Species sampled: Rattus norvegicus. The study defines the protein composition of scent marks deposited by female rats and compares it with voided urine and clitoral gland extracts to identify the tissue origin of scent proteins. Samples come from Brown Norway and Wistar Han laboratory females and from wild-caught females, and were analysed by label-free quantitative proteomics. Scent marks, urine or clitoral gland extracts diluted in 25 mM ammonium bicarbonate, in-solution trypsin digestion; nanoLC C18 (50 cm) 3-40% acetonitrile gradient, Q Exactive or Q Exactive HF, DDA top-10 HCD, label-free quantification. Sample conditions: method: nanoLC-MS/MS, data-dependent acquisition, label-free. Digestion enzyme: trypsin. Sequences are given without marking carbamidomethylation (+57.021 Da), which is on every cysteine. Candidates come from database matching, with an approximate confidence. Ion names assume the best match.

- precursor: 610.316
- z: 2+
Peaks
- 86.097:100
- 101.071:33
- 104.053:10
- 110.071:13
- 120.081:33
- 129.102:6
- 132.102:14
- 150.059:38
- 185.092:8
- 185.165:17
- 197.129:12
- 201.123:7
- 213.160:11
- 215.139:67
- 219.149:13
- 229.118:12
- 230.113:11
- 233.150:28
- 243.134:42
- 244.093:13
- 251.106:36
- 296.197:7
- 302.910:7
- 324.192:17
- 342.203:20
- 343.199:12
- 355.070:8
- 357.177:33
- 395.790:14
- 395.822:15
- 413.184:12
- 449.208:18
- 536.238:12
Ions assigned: 86.097 [Imm-L/I], 101.071 [Imm-Q], 104.053 [Imm-M], 150.059 [y1], 185.092 [SP internal], 185.165 [IV-CO internal], 213.160 [IV internal], 215.139 [a2], 230.113 [TQ internal], 243.134 [b2], 251.106 [y2], 324.192 [b3-H2O], 342.203 [b3], 343.199 [LTQ internal], 449.208 [y4], 536.238 [y5]
Best match: EIVLTQSPTTM, 99%
Elemental formula: C52H90N12O19S
Calculated monoisotopic mass: 1218.6166 Da
Cleavages seen: 6 of 10
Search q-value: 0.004
Neutral mass: 1218.617 Da